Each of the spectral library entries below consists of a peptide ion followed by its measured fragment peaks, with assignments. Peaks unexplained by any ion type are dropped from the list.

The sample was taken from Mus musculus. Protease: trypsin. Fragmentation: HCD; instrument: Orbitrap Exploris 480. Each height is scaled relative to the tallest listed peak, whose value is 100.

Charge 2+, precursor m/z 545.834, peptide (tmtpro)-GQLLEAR
246.158 <100> (y2) | 175.120 <74> (y1) | 603.382 <51> (b3) | 490.297 <40> (b2) | 845.511 <22> (b5)
716.467 <21> (b4) | 158.093 <21> (y1-NH3) | 229.131 <14> (y2-NH3) | 575.387 <12> (a3) | 305.216 <8> (whole tag)
488.285 <7> (y4) | 362.238 <6> (b1) | 375.201 <6> (y3) | 688.472 <5> (a4) | 601.370 <5> (y5)
157.109 <5> (y1-H2O) | 729.429 <4> (y6) | 817.518 <4> (a5) | 462.303 <4> (a2) | 358.174 <4> (y3-NH3)
314.173 <3> (int LEA)
Estimated confidence: 99%

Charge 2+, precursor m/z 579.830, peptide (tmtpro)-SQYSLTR
175.120 <100> (y1) | 770.405 <53> (b4) | 520.308 <41> (b2) | 136.076 <31> (Y immonium) | 683.372 <29> (b3)
259.142 <27> (y2-NH3) | 158.093 <23> (y1-NH3) | 752.395 <21> (b4-H2O) | 883.490 <19> (b5) | 639.351 <16> (y5)
570.824 <15> (precursor-H2O^2) | 392.249 <15> (b1) | 655.377 <13> (a3) | 276.169 <12> (y2) | 476.285 <11> (y4)
389.253 <10> (y3) | 865.478 <10> (b5-H2O) | 767.409 <8> (y6) | 372.226 <7> (y3-NH3) | 622.323 <7> (y5-NH3)
305.216 <6> (whole tag) | 459.259 <6> (y4-NH3) | 855.497 <5> (a5)
Estimated confidence: 99%

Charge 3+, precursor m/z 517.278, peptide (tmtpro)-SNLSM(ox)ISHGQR
506.293 <100> (b2) | 584.294 <76> (y5) | 497.261 <40> (y4) | 619.377 <38> (b3) | 697.378 <37> (y6)
360.201 <33> (y3) | 780.416 <28> (y7-CH4SO) | 688.400 <28> (b4-H2O) | 867.449 <27> (y8-CH4SO) | 706.410 <25> (b4)
175.120 <24> (y1) | 249.134 <17> (y4^2) | 591.383 <14> (a3) | 392.250 <12> (b1) | 292.651 <12> (y5^2)
225.100 <11> (int SH) | 789.447 <9> (b5-CH4SO) | 853.448 <9> (b5) | 478.297 <8> (a2) | 567.265 <6> (y5-NH3)
480.234 <6> (y4-NH3) | 305.215 <6> (whole tag) | 488.283 <5> (b2-H2O) | 158.093 <5> (y1-NH3) | 678.417 <4> (a4)
980.534 <4> (y9-CH4SO) | 566.283 <4> (y5-H2O) | 844.414 <4> (y7) | 303.180 <4> (y2) | 235.076 <4> (int SM(ox))
495.944 <4> (precursor-CH4SO^3) | 1094.578 <4> (y10-CH4SO) | 931.448 <4> (y8) | 195.089 <4> (int HG) | 197.104 <4> (int SH-CO)
343.175 <4> (y3-NH3) | 186.089 <3> (int GQ) | 680.354 <3> (y6-NH3) | 835.437 <3> (b5-H2O) | 282.122 <3> (int SHG)
349.193 <3> (y6^2)
Estimated confidence: 99%

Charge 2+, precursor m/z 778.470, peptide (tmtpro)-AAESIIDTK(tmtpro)
451.323 <100> (y1) | 552.372 <98> (y2) | 1004.567 <81> (b7) | 663.367 <62> (b4) | 776.453 <60> (b5)
305.216 <58> (whole tag) | 769.957 <55> (precursor-NH3^2) | 667.400 <49> (y3) | 376.253 <48> (b1) | 889.535 <43> (b6)
576.337 <39> (b3) | 780.484 <38> (y4) | 1105.617 <37> (b8) | 447.292 <22> (b2) | 980.601 <21> (y6)
748.458 <21> (a5) | 348.259 <19> (a1) | 758.442 <17> (b5-H2O) | 548.340 <16> (a3)
Estimated confidence: 99%